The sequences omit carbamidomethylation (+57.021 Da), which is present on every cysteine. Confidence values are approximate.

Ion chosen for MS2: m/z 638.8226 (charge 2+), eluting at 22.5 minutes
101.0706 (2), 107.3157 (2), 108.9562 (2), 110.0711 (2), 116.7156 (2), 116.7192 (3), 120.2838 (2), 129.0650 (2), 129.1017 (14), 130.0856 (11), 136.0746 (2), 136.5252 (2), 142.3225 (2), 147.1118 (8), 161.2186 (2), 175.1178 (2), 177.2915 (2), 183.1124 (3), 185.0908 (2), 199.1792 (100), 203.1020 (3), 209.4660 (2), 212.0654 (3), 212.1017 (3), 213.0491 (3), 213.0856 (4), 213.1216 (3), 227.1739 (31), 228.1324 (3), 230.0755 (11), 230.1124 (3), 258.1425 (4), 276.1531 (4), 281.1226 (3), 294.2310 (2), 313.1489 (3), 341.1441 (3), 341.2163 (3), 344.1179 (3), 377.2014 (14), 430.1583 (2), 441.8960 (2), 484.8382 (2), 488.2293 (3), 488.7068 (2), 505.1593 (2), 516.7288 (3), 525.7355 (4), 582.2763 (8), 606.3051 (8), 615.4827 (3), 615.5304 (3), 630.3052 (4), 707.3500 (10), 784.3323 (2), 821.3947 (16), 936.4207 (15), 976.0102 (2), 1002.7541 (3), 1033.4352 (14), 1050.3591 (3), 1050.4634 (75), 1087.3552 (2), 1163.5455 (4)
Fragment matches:
147.1118 → y1 +K
276.1531 → y2 +E
377.2014 → y3 +T
606.3051 → y5 +TQ
707.3500 → y6 +T
821.3947 → y7 +N
936.4207 → y8 +D
1050.4634 → y9 +N
525.7355 → y9(2+)
1163.5455 → y10 +I
582.2763 → y10(2+)
227.1739 → b2 +II
341.2163 → b3 +N
129.1017 → y1-H2O
130.0856 → y1-NH3
258.1425 → y2-H2O
488.2293 → y4-NH3
1033.4352 → y9-NH3
516.7288 → y9-H2O(2+)
199.1792 → a2
630.3052 → precursor-NH3(2+)
185.0908 → int(TT-H2O)
203.1020 → int(TT)
212.1017 → int(TQ-H2O)
228.1324 → int(IN)
230.0755 → int(ND)
230.1124 → int(TQ)
344.1179 → int(NDN)
101.0706 → imm. Q
Best candidate: IINDNTTQTEK
Match probability: 99%
Could also be: none in contention
Formula: C52H89N15O22 | Monoisotopic mass: 1275.6307 Da | Intensity explained: 82% | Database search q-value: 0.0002 | Neutral mass: 1275.631 Da | Residues whose order the peaks leave open: T7-Q8

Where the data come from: In terms of species, the sample is from Brugia malayi. Conditions of this sample: material: whole worms; time: adult female; treatment: PNGase F deglycosylation in 18O water; extract: total tryptic peptides (no enrichment). Proteolysis was carried out with trypsin. Spectra were recorded on Q Exactive using HCD fragmentation.